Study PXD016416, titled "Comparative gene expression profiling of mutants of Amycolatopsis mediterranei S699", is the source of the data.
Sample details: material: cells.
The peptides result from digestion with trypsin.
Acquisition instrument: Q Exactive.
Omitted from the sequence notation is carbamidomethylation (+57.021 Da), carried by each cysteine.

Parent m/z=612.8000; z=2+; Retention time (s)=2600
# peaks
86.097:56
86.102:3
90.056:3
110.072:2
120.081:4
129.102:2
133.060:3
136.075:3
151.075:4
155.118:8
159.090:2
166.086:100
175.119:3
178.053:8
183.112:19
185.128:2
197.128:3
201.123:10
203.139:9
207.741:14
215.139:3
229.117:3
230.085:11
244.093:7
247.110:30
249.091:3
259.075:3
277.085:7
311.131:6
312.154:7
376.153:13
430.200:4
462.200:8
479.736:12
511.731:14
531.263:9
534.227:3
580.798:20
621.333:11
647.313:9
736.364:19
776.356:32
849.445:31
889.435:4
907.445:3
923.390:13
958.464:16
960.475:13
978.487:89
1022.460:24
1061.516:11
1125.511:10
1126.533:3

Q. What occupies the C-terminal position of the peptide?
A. It is alanine (A).

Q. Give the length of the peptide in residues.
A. 10 residues.

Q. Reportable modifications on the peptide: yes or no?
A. Yep: oxidation on M2.

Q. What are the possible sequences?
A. VM[Oxidation]ELDRFDLA (confidence 0.99)

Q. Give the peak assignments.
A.
m/z 86.097: imm(L/I)
m/z 90.056: y1
m/z 120.081: imm(F)
m/z 183.112: b2-CH4SO
m/z 185.128: y2-H2O
m/z 201.123: int. LD-CO
m/z 203.139: y2
m/z 229.117: int. LD
m/z 247.110: b2
m/z 249.091: int. M[Oxidation]E-CO
m/z 259.075: int. M[Oxidation]E-H2O
m/z 277.085: int. M[Oxidation]E
m/z 312.154: b3-CH4SO
m/z 376.153: b3
m/z 511.731: b8++
m/z 534.227: int. DRFD
m/z 580.798: precursor-CH4SO++
m/z 621.333: y5
m/z 736.364: y6
m/z 849.445: y7
m/z 889.435: b7-H2O
m/z 907.445: b7
m/z 958.464: b8-CH4SO
m/z 960.475: y8-H2O
m/z 978.487: y8
m/z 1022.460: b8
m/z 1125.511: y9

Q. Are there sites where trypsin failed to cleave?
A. Missed cleavages: 1; C-terminal to R6.

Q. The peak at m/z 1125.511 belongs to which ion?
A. That peak, m/z 1125.511, is y9: the last 9 residues (MELDRFDLA), charge 1+.